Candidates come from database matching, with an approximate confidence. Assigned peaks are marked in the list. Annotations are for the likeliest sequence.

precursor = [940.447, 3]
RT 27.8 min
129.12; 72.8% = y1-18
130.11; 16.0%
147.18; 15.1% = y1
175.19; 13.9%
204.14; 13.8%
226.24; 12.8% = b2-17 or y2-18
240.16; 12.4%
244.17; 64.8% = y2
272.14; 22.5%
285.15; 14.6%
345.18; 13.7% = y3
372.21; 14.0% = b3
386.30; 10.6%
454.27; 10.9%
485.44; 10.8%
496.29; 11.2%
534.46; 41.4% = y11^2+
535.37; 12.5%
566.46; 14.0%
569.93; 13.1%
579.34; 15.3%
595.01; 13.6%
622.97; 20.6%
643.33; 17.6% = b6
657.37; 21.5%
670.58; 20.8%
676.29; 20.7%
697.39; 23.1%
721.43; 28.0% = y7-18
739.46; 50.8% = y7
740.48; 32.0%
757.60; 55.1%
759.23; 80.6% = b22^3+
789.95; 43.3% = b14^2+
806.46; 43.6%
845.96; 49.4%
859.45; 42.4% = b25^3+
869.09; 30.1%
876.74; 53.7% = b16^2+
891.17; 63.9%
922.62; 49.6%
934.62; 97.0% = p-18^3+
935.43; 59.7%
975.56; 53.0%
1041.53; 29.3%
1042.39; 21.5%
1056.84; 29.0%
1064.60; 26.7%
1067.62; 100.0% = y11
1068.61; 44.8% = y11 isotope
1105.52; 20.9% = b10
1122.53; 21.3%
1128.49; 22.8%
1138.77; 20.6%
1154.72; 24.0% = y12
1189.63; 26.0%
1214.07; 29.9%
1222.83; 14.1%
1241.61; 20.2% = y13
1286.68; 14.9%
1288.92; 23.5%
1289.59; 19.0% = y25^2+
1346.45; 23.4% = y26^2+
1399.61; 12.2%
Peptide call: KNEEAAEEGFKDTESSPGSSPPSLTPK
Est. probability: 99%
PTMs: none
Monoisotopic mass: 2818.3145 Da
Share of listed intensity explained: 46%
Bonds covered: 13 of 26
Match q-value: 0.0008
Protein: Tyrosine-protein kinase ABL1 (Abl1, P00520)
Order taken from the database: E4-A6, E7-F10, K11-E14, P17-S20, S23-L24

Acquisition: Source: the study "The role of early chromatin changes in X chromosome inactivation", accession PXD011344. The sample derives from Mus musculus. The protease here was trypsin. How were the spectra acquired? On Orbitrap Fusion, using HCD. Fragment tolerance: 0.5 m/z.